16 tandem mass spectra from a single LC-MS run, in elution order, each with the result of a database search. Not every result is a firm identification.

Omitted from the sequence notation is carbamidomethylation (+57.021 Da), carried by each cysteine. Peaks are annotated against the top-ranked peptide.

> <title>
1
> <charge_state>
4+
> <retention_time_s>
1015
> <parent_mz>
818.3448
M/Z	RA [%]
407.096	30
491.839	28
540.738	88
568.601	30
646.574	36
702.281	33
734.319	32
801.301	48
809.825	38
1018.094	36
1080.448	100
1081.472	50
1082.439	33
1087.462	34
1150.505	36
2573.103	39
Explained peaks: y9 (1080.45) | y9²⁺ (540.74) | b14²⁺ (809.83) | y6-NH3 (702.28) | b14-NH3²⁺ (801.30)
Peptide call: NPEHNDDNNKPNDNLTNDEPTYNNNDDK (confidence 60%) or another sequence or form (confidence 40%)
Measured neutral mass: 3269.350 Da

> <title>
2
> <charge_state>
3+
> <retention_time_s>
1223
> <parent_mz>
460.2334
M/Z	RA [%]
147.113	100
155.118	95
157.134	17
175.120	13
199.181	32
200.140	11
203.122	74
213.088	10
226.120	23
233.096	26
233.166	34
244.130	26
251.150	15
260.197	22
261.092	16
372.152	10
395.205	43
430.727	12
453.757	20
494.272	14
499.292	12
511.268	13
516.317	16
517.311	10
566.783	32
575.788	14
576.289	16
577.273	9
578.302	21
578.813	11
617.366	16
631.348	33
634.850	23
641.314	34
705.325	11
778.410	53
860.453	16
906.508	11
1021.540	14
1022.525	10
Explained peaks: none
Peptide call: unidentified
Measured neutral mass: 1377.678 Da

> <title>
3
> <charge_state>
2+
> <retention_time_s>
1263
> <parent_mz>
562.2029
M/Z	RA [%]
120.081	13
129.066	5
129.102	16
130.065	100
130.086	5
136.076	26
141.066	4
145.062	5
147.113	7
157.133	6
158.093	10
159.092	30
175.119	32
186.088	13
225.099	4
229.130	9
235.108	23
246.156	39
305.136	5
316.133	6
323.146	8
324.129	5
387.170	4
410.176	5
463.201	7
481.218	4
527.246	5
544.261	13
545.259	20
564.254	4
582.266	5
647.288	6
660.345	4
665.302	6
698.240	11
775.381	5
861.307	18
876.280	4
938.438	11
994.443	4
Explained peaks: none
Peptide call: no reliable match
Measured neutral mass: 1122.391 Da

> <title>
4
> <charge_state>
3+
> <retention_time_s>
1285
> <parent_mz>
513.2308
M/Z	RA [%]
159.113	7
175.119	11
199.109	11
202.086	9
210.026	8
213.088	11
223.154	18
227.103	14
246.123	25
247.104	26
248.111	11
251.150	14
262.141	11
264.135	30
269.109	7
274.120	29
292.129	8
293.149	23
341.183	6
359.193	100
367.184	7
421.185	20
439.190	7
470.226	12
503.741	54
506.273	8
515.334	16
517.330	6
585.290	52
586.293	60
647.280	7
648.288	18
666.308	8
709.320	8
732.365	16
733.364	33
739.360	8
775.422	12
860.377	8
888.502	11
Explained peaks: none
Peptide call: unidentified
Measured neutral mass: 1536.671 Da

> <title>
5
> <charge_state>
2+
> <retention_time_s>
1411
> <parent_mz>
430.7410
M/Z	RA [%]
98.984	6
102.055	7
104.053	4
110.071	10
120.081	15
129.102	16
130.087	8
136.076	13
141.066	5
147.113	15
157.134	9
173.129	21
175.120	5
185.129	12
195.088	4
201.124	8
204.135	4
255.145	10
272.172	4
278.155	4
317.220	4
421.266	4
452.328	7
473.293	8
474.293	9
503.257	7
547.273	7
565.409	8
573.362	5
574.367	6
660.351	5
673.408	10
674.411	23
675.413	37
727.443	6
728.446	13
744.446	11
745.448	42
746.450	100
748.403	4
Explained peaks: y1 +K (147.11) | y5 (547.27) | y6 +L (660.35) | b2 +VT (201.12) | y1-H2O (129.10) | y1-NH3 (130.09) | a2 (173.13)
Peptide call: VTLTPDSK (confidence 55%) or another sequence or form (confidence 45%)
Measured neutral mass: 859.467 Da

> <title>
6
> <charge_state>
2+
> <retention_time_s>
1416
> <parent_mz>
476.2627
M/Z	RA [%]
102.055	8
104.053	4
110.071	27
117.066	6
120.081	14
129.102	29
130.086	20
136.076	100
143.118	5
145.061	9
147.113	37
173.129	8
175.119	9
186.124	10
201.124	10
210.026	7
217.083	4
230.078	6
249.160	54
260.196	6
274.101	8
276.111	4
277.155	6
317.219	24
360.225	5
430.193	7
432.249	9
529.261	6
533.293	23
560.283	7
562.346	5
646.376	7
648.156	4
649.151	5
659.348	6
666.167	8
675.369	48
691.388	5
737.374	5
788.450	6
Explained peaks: y1 +K (147.11) | y3 +NV (360.23) | y6 +SID (675.37) | y7 +I (788.45) | b2 +YI (277.16) | y1-H2O (129.10) | y1-NH3 (130.09) | a2 (249.16) | int. IS-CO (173.13) | int. IS (201.12) | int. DN (230.08) | int. SIDN (430.19) | imm(Y) (136.08)
Peptide call: YISIDNVK (confidence 70%) or another sequence or form (confidence 30%)
Measured neutral mass: 950.511 Da

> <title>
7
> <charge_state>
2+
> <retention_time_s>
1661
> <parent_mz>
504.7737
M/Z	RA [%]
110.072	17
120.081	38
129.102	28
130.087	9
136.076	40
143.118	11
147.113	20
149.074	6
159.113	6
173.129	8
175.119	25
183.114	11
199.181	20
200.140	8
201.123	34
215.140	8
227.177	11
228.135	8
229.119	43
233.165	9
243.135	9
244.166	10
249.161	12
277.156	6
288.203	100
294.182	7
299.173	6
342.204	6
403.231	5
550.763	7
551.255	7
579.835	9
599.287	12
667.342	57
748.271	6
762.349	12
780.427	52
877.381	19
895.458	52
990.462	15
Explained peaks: y1 +R (175.12) | y2 +I (288.20) | y3 +D (403.23) | y5 +YT (667.34) | y6 +I (780.43) | y7 +D (895.46) | b2 +ID (229.12) | b3 +I (342.20) | a2 (201.12) | int. IY-CO (249.16) | int. IY (277.16) | imm(Y) (136.08)
Peptide call: IDIYTDIR (confidence 95%)
Mods: none; Matched intensity: 56%; Backbone bonds with an ion: 6 of 7; Measured neutral mass: 1007.533 Da; Order not shown by the fragments: Y4-T5

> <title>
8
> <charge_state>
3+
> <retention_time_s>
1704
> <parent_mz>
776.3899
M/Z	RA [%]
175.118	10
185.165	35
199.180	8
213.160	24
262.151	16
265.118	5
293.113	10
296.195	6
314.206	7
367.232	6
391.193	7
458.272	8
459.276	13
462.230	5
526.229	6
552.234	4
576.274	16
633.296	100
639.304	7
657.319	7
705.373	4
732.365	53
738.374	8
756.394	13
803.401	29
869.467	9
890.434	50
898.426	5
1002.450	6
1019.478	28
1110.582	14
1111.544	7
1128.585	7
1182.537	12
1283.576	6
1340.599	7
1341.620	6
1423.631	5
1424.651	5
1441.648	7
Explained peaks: none
Peptide call: not identified
Measured neutral mass: 2326.148 Da

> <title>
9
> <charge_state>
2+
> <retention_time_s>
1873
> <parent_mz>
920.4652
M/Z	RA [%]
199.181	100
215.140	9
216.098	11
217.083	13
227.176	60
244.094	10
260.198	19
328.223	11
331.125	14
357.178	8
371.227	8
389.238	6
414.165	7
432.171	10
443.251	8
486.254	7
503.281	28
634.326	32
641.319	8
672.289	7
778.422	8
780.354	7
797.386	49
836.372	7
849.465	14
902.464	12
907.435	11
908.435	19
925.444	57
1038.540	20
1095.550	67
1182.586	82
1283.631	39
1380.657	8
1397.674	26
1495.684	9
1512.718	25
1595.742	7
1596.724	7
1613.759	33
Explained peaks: none
Peptide call: unknown
Measured neutral mass: 1838.916 Da

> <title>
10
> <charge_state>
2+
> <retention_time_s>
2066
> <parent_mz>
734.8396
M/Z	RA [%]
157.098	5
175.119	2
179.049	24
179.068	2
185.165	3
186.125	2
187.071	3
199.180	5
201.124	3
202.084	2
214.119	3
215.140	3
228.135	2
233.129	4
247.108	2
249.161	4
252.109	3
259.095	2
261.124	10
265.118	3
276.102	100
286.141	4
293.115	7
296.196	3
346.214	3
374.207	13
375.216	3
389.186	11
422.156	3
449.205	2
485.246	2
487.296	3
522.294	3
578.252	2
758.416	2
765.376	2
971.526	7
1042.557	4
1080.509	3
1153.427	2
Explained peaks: none
Peptide call: unassigned
Measured neutral mass: 1467.665 Da

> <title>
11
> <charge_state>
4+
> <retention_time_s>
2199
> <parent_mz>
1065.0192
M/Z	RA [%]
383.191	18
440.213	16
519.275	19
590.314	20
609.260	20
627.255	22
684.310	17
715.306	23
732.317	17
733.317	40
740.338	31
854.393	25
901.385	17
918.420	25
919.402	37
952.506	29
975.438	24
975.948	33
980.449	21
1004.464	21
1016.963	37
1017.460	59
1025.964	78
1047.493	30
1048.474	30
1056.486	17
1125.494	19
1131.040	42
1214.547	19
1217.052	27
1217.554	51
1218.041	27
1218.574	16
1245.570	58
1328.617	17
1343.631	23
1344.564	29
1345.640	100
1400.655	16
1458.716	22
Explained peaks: none
Peptide call: no confident match
Measured neutral mass: 4256.048 Da

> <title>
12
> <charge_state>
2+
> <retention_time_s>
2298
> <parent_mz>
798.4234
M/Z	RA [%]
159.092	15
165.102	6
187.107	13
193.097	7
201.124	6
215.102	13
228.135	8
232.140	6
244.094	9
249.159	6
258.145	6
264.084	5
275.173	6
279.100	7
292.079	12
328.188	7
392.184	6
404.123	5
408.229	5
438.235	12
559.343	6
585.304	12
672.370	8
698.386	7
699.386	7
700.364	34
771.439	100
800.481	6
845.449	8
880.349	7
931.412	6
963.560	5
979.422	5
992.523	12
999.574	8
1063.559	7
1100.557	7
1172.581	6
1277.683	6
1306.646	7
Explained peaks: y5 (559.34) | y7 +LQ (800.48) | y8 +Y (963.56) | b2 +IN (228.14) | y2-H2O (258.15)
Peptide call: INEEFYLQGLLEK (confidence 80%) or another sequence or form (confidence 20%)
Measured neutral mass: 1594.832 Da
Another precursor seems to contribute: MCNEAFFLFYQK [z=2] - y2 (275.17) | b2 (292.08) | y3 (438.24) | y4 (585.30) | y5 (698.39) | y7 (992.52) | y8 (1063.56) | y10 (1306.65)

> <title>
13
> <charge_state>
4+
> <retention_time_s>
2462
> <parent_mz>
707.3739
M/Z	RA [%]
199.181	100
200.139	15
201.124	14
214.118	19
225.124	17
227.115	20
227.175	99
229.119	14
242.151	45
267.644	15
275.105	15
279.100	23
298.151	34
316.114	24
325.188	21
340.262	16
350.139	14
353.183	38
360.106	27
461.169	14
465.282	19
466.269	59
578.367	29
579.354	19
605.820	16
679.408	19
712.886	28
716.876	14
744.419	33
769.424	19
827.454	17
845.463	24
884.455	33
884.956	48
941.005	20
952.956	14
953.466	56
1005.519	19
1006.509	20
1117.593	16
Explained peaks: none
Peptide call: not identified
Measured neutral mass: 2825.466 Da

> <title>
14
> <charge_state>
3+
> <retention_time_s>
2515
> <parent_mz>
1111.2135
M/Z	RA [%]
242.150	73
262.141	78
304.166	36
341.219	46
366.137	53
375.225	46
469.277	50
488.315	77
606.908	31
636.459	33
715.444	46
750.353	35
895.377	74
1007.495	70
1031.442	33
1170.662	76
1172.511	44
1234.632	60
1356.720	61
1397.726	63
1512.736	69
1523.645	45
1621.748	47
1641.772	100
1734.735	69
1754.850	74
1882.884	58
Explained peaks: y2 +DK (262.14) | y3 +I (375.23) | y4 +L (488.32) | y6 +NI (715.44) | y10 (1170.66) | b8 (895.38) | b10 +YN (1172.51) | int. INI (341.22)
Peptide call: DVEHDIGEYNFDSVINQSVNNNINILIDK (confidence 60%) or another sequence or form (confidence 40%)
Measured neutral mass: 3330.619 Da

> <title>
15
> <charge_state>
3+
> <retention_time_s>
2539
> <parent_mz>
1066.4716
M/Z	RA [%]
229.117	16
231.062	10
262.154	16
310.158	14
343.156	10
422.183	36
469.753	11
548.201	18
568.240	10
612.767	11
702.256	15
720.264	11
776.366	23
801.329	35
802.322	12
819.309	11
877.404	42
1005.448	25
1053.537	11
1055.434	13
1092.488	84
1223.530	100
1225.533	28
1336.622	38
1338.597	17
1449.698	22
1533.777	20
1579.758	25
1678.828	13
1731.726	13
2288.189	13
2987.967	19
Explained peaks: none
Peptide call: unassigned
Measured neutral mass: 3196.393 Da

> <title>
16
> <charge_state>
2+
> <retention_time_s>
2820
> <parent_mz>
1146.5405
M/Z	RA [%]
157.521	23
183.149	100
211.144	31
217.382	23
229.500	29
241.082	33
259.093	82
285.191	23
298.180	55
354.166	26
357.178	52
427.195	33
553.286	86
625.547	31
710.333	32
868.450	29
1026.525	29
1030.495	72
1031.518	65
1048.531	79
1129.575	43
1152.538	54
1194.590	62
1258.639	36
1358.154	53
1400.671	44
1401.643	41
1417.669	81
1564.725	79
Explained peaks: y4 (553.29) | y8 (1030.50) | y11 +CNI (1417.67) | y12 +F (1564.73) | b2 +EE (259.09) | b2-H2O (241.08) | b3-H2O (354.17) | b6-H2O (710.33) | int. IEN (357.18)
Peptide call: EEIENLFCNIYNSICFVK (confidence 90%)
Mods: only the fixed ones; Matched intensity: 38%; Backbone bonds with an ion: 5 of 17; Measured neutral mass: 2291.066 Da; Order not shown by the fragments: I3-L6, C8-I10, Y11-I14, C15-K18

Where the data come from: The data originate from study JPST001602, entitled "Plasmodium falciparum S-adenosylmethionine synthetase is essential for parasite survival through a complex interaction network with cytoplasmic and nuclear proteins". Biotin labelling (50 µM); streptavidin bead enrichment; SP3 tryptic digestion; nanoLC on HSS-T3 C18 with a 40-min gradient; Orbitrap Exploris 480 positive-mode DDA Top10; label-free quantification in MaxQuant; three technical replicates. The sample: organism: Plasmodium falciparum; strain: NF54; extract: streptavidin pull-down of biotinylated proteins; method: nanoLC-MS/MS Orbitrap Exploris 480 DDA positive mode. Digestion: trypsin. Acquired with HCD fragmentation.